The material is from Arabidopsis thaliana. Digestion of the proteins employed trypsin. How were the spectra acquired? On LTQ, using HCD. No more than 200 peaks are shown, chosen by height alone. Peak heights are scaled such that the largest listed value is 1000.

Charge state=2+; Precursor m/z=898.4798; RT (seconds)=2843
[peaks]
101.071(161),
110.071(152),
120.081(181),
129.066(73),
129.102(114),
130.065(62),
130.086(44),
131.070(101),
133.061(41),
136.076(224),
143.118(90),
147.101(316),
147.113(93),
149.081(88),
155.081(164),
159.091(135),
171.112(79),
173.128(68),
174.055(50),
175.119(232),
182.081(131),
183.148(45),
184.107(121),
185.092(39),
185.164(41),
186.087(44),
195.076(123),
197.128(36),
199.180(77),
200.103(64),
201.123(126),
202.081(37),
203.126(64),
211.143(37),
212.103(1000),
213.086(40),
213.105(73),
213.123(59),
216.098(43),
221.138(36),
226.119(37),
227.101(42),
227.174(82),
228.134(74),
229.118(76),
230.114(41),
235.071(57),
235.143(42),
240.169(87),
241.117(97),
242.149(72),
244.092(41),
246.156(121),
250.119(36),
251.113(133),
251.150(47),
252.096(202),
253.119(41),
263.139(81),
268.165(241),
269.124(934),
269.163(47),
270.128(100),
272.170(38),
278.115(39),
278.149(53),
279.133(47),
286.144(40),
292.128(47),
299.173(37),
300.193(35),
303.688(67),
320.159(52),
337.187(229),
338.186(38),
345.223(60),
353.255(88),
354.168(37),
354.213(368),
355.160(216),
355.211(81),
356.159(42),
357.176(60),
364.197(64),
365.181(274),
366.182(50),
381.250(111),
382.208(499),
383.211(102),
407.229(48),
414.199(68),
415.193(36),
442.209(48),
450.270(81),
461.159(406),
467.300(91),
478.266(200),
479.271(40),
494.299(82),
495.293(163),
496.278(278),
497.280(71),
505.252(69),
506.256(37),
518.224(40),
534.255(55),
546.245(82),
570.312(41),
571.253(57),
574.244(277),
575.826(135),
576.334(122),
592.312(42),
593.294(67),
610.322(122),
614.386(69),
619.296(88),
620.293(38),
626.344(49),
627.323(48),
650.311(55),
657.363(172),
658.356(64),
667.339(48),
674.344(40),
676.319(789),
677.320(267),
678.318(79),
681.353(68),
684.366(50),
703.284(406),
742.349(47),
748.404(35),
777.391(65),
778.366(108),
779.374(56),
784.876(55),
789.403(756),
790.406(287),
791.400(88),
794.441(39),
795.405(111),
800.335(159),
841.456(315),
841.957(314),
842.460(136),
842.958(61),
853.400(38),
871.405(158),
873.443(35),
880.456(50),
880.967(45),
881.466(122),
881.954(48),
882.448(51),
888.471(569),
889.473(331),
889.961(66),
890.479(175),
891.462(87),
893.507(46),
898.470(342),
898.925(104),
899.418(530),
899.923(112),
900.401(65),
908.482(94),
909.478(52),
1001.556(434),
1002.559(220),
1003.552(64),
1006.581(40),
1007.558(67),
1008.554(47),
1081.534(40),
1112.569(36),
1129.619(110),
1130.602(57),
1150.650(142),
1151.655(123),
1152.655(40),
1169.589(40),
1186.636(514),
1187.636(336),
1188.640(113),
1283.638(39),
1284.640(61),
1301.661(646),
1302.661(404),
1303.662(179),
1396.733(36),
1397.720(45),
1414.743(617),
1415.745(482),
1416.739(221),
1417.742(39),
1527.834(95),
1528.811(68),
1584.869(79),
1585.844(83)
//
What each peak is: 101.07 = imm(Q) | 143.12 = int. GI-CO | 155.08 = int. PG | 171.11 = int. GI | 175.12 = y1 | 184.11 = a2 | 186.09 = int. GQ | 195.08 = b2-NH3 | 199.18 = int. IL-CO | 201.12 = int. LD-CO | 212.10 = b2 | 213.11 = b2 13C | 227.17 = int. IL | 229.12 = int. LD | 242.15 = int. QL | 246.16 = y2 | 251.11 = b3-H2O | 252.10 = b3-NH3 | 268.17 = int. PGI | 269.12 = b3 | 270.13 = b3 13C | 299.17 = int. GQL | 345.22 = y3 | 354.21 = a4 | 364.20 = b4-H2O | 365.18 = b4-NH3 | 366.18 = b4-NH3 13C | 381.25 = int. PGIL | 382.21 = b4 | 383.21 = b4 13C | 414.20 = int. LDGQ | 467.30 = a5 | 478.27 = b5-NH3 | 479.27 = b5-NH3 13C | 495.29 = b5 | 496.28 = int. PGILD | 497.28 = int. PGILD 13C | 505.25 = y4 | 506.26 = y4 13C | 592.31 = b6-H2O | 593.29 = b6-NH3 | 610.32 = b6 | 619.30 = y5 | 650.31 = b7-NH3 | 667.34 = b7 | 676.32 = y6 | 677.32 = y6 13C | 678.32 = y6 13C2 | 777.39 = b8-H2O | 778.37 = b8-NH3 | 779.37 = b8-NH3 13C | 789.40 = y7 | 790.41 = y7 13C | 795.41 = b8 | 841.46 = y16^2 | 841.96 = y16^2 13C | 842.46 = y16^2 13C2 | 842.96 = y16^2 13C3 | 888.47 = y8 | 889.47 = y8 13C | 889.96 = precursor-NH3^2 | 890.48 = y8 13C2 | 891.46 = b9-NH3 | 908.48 = b9 | 909.48 = b9 13C | 1001.56 = y9 | 1002.56 = y9 13C | 1007.56 = b10 | 1008.55 = b10 13C | 1129.62 = y10 | 1186.64 = y11 | 1187.64 = y11 13C | 1188.64 = y11 13C2 | 1284.64 = y12-NH3 | 1301.66 = y12 | 1302.66 = y12 13C | 1303.66 = y12 13C2 | 1396.73 = y13-H2O | 1397.72 = y13-NH3 | 1414.74 = y13 | 1415.75 = y13 13C | 1416.74 = y13 13C2 | 1417.74 = y13 13C3 | 1527.83 = y14
Assignment: NPGILDGQLVIGNC[Carbamidomethyl]VAR (99%)
Elemental formula: C76H130N24O24S
Calculated monoisotopic mass: 1794.9411 Da
Precursor error: +2.2 ppm
Share of listed intensity explained: 63%
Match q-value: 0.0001